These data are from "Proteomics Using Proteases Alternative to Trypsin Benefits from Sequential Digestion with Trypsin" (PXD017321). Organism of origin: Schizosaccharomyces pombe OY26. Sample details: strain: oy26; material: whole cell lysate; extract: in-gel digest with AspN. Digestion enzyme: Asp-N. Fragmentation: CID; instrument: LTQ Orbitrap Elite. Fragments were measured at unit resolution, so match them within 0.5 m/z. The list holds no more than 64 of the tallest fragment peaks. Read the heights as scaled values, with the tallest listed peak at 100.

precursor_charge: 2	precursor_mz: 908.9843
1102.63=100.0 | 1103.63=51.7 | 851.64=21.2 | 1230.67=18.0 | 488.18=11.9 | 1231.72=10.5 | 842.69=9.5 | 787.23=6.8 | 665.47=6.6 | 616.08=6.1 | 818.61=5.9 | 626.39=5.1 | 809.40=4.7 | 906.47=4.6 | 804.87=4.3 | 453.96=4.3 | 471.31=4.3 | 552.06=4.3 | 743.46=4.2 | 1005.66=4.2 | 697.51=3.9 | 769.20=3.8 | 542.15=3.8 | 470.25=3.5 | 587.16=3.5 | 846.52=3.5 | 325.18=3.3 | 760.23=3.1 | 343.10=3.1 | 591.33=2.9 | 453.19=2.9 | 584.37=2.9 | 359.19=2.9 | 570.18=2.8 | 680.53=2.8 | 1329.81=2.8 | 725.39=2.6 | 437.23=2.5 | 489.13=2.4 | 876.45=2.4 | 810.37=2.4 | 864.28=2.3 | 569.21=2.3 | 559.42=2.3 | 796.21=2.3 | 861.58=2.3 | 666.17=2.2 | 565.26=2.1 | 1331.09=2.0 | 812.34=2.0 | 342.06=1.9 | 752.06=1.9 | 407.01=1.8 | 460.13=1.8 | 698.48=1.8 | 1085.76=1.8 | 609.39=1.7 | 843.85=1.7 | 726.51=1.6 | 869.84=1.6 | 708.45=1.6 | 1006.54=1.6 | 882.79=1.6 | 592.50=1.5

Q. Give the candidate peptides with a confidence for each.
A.
- DENEVKPVPPFKRVY: 0.99

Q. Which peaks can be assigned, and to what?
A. b3-17 = 342.06, b3 = 359.19, y3 = 437.23, b4-18 = 470.25, b4 = 488.18, b4 iso1 = 489.13, y4 = 565.26, b5-18 = 569.21, b5-17 = 570.18, b5 = 587.16, y11(2+) = 665.47, y6 = 809.40, y6 iso1 = 810.37, b7 = 812.34, y14-18(2+) = 842.69, y14(2+) = 851.64, y7 = 906.47, y8 = 1005.66, y8 iso1 = 1006.54, y9 = 1102.63, y9 iso1 = 1103.63, y10 = 1230.67, y10 iso1 = 1231.72, y11 = 1329.81

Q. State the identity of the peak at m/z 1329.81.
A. The ion observed at m/z 1329.81 is y11. It represents the last 11 residues (VKPVPPFKRVY), charge 1+.

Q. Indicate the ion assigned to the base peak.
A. The annotation at m/z 1102.63 is y9, which stands for the last 9 residues (PVPPFKRVY), charge 1+.